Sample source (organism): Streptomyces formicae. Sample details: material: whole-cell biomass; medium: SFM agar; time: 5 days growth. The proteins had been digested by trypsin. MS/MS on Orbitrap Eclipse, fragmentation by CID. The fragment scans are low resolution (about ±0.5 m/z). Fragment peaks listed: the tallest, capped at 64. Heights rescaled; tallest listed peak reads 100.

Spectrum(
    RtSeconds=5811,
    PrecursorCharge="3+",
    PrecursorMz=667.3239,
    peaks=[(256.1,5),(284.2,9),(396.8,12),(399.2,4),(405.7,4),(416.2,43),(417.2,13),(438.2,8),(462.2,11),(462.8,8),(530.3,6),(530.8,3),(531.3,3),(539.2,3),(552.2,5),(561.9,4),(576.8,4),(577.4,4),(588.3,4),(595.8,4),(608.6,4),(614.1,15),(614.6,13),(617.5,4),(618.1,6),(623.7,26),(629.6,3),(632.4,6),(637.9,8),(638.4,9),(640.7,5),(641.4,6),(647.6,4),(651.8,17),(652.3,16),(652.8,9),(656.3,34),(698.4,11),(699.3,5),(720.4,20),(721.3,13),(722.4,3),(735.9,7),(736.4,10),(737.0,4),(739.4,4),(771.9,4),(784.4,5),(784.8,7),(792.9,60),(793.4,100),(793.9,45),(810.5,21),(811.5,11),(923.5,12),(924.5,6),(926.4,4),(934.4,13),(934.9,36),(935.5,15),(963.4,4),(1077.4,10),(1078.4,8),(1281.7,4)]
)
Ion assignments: 416.2 -> y3, 530.3 -> y4, 698.4 -> y6, 963.4 -> y8, 1077.4 -> y9, 638.4 -> b2, 739.4 -> b3, 810.5 -> b4, 923.5 -> b5, 462.2 -> b5++, 651.8 -> b8++, 735.9 -> b10++, 792.9 -> b11++, 934.9 -> b13++, 399.2 -> y3-NH3, 417.2 -> y3 13C, 699.3 -> y6 13C, 811.5 -> b4 13C, 924.5 -> b5 13C, 1078.4 -> y9 13C
Matches: {"[TMTpro]-FWTAINDQPANPWN with a sodium ion in place of a proton (+21.982 Da) (unlocalised)": "low"}